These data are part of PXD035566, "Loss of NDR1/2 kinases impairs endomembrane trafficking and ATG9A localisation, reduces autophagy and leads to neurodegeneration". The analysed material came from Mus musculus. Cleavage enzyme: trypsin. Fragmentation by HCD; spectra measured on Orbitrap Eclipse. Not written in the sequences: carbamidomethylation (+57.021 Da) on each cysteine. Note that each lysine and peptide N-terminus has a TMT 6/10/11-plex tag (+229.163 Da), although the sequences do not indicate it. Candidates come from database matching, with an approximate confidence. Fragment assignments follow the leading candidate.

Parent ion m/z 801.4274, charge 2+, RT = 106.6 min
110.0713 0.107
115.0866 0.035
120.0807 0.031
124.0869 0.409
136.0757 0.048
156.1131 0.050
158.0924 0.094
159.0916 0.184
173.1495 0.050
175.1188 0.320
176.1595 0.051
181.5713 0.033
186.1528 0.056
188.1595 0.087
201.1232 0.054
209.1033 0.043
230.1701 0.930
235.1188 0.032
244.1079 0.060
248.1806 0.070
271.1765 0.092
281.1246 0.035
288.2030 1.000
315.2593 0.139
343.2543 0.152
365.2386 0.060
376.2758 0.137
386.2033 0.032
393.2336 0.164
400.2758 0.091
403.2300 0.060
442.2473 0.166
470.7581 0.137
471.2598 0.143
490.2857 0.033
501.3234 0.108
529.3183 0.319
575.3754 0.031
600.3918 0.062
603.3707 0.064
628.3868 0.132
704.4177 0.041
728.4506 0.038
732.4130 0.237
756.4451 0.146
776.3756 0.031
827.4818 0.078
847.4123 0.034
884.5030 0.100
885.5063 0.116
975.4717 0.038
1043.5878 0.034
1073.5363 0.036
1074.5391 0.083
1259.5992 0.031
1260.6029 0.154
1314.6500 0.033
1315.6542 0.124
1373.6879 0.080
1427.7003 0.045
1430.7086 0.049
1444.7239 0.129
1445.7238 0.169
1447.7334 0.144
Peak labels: [(158.0924, "y1-NH3"), (159.0916, "Imm-W"), (175.1188, "y1"), (230.1701, "cleaved tag"), (271.1765, "y2-NH3"), (288.2030, "y2"), (315.2593, "a1"), (343.2543, "b1"), (386.2033, "y3-NH3"), (400.2758, "b2"), (403.2300, "y3"), (501.3234, "a3"), (529.3183, "b3"), (600.3918, "a4"), (628.3868, "b4"), (728.4506, "a5"), (756.4451, "b5"), (827.4818, "b6"), (884.5030, "b7"), (1073.5363, "y9"), (1259.5992, "y11"), (1314.6500, "b10")]
Proposed peptide: LGEVQAGWEDLR
Conf.: 0.99
PTMs: only the fixed ones
Elemental formula: C68[13C]4H113N18[15N]O22
Calculated monoisotopic mass: 1600.8412 Da
Error: -0.6 ppm
Share of listed intensity explained: 53%
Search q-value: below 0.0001
Source protein: Spectrin beta chain (Sptbn2, Q68FG2)
Organism: Mus musculus
Precursor neutral mass: 1600.840 Da
Stretches of unproven order: W8-E9